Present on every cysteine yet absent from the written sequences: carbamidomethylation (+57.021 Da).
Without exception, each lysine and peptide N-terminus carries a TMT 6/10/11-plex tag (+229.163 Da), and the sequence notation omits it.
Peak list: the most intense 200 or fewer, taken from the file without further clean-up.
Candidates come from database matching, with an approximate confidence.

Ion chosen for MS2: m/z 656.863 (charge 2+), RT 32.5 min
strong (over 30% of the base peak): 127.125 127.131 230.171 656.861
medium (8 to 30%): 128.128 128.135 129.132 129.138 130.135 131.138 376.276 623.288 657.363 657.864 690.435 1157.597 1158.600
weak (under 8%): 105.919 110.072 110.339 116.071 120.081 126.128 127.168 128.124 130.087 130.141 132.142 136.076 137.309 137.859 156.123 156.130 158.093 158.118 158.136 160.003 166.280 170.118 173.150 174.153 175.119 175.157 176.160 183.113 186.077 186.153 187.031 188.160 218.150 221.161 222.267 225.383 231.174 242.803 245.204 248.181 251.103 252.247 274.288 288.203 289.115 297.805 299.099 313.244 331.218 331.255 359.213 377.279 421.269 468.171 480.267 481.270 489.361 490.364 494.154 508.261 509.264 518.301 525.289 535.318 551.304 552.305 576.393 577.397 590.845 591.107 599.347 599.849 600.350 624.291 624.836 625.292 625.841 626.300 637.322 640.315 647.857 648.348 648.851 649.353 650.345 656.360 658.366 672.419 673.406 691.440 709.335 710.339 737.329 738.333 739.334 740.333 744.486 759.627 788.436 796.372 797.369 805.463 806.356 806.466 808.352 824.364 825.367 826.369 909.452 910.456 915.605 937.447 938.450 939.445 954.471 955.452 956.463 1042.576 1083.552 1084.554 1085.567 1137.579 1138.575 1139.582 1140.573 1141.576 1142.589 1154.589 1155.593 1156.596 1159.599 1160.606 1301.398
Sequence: YN[Deamidated]DNSLK (0.75); something else (0.25)
Neutral mass: 1311.711 Da
Annotation:
126.128 → reporter ion
127.125 → reporter ion
127.131 → reporter ion
128.124 → reporter ion
128.128 → reporter ion
128.135 → reporter ion
129.132 → reporter ion
129.138 → reporter ion
130.135 → reporter ion
130.141 → reporter ion
131.138 → reporter ion
132.142 → reporter ion 13C
136.076 → Y immonium
230.171 → whole tag
231.174 → whole tag 13C
376.276 → y1
377.279 → y1 13C
480.267 → a2
481.270 → a2 13C
489.361 → y2
490.364 → y2 13C
508.261 → b2
509.264 → b2 13C
576.393 → y3
577.397 → y3 13C
623.288 → b3
624.291 → b3 13C
625.292 → b3 13C2
626.300 → b3 13C3
647.857 → p-H2O++
648.348 → p-NH3++
648.851 → p-NH3++ 13C
649.353 → p-NH3++ 13C2
656.861 → p++
657.363 → p++ 13C
657.864 → p++ 13C2
658.366 → p++ 13C3
672.419 → y4-H2O
673.406 → y4-NH3
690.435 → y4
691.440 → y4 13C
709.335 → a4
710.339 → a4 13C
737.329 → b4
738.333 → b4 13C
739.334 → b4 13C2
788.436 → y5-NH3
796.372 → a5
797.369 → a5 13C
805.463 → y5
806.356 → b5-H2O
806.466 → y5 13C
824.364 → b5
825.367 → b5 13C
826.369 → b5 13C2
909.452 → a6
937.447 → b6
938.450 → b6 13C
939.445 → b6 13C2

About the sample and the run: The sample comes from Mus musculus. Sample details: strain: C57BL/6 background; material: tibialis anterior muscle; health: mixed: healthy and Duchenne muscular dystrophy models; time: 80 weeks of age; multiplexed genotypes: wild type, mdx, mdx52 (3 mice each); fraction: IEF fraction 30. Proteins were cut into peptides with trypsin. Precursors were fragmented using HCD; instrument: Q Exactive.